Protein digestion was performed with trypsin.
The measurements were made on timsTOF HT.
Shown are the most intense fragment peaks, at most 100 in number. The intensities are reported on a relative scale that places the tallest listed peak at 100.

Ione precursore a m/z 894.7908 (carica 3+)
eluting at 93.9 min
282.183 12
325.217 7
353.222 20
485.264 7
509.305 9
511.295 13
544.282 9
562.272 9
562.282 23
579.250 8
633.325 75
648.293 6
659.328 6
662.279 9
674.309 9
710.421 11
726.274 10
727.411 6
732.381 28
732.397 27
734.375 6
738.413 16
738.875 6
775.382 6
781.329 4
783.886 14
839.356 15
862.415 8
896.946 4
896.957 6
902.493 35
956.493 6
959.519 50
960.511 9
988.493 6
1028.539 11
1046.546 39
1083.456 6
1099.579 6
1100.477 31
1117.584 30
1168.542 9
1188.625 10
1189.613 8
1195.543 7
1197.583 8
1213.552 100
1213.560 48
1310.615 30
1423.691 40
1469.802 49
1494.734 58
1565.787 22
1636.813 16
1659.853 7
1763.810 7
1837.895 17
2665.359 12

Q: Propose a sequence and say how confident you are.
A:
1. FTSDQM(ox)LFNLPLAAASGGLVASEQAK (confidence 99%)

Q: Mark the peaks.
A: 282.183 = internal PLA, 544.282 = y5-H2O, 562.282 = y5, 579.250 = b5, 633.325 = y6, 662.279 = b6-CH4SO, 726.274 = b6, 732.381 = y7, 839.356 = b7, 902.493 = y9, 959.519 = y10, 1028.539 = y11-H2O, 1046.546 = y11, 1083.456 = b9-NH3, 1099.579 = y12-H2O, 1100.477 = b9, 1117.584 = y12, 1188.625 = y13, 1195.543 = b10-H2O, 1213.552 = b10, 1310.615 = b11, 1423.691 = b12, 1469.802 = y16, 1494.734 = b13, 1565.787 = b14, 1636.813 = b15, 1763.810 = b17-NH3, 1837.895 = b18

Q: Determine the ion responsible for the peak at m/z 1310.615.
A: Peak at m/z 1310.615, assigned b11: the first 11 residues (FTSDQMLFNLP), charge 1+.

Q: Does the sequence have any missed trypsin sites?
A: Missed sites: 0.

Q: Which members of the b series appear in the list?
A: b5, b6, b7, b9, b10, b11, b12, b13, b14, b15 and b18.

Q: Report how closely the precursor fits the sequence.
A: The calculated m/z is 894.7863, so the error is +5.0 ppm.